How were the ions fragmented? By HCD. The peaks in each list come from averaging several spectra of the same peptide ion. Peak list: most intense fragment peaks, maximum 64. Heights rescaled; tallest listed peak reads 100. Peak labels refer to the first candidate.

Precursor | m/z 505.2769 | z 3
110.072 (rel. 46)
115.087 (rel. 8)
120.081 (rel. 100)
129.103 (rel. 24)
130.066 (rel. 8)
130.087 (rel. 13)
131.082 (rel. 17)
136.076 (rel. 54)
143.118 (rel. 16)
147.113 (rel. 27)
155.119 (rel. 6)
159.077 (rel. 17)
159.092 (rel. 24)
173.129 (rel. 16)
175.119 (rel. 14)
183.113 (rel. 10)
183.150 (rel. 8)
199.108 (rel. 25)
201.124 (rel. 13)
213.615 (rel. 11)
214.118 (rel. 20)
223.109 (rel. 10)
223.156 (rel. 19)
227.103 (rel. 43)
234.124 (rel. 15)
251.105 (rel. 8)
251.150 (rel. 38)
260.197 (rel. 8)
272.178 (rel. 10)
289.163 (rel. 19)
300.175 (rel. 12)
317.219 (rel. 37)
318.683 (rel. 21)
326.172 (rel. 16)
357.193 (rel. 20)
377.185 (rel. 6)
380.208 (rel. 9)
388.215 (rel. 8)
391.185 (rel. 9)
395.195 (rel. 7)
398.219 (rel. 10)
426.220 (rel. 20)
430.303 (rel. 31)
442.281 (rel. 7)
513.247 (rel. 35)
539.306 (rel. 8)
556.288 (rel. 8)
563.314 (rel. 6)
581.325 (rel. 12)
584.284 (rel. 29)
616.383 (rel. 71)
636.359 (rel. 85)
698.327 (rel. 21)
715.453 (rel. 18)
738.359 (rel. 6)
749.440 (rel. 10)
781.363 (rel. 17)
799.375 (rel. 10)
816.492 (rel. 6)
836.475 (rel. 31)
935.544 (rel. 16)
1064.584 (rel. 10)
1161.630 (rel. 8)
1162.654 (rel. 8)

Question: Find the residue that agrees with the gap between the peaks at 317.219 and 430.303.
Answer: The separation is 113.084, consistent with leucine or isoleucine (L/I) at residue mass 113.084.

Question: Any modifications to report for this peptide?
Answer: Nope.

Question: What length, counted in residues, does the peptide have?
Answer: Length: 13 residues.

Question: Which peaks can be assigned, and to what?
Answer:
- imm. H, 110.072
- imm. F, 120.081
- y1-H2O, 129.103
- y1-NH3, 130.087
- y1, 147.113
- imm. W, 159.092
- TV-CO internal, 173.129
- TV-H2O internal, 183.113
- TV internal, 201.124
- a2, 223.156
- b2, 251.150
- y2, 260.197
- WL-CO internal, 272.178
- WL internal, 300.175
- y3, 317.219
- WLG internal, 357.193
- b3-H2O, 380.208
- b7-H2O++, 391.185
- b3, 398.219
- y4, 430.303
- b4, 513.247
- a5, 556.288
- b5, 584.284
- y5, 616.383
- b6, 698.327
- y6, 715.453
- b7-H2O, 781.363
- b7, 799.375
- y7, 816.492

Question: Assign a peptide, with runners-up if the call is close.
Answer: HLFDANTVWLGLK
Confidence: 0.99
Could also be: n/a

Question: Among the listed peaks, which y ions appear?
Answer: y1, y2, y3, y4, y5, y6 and y7.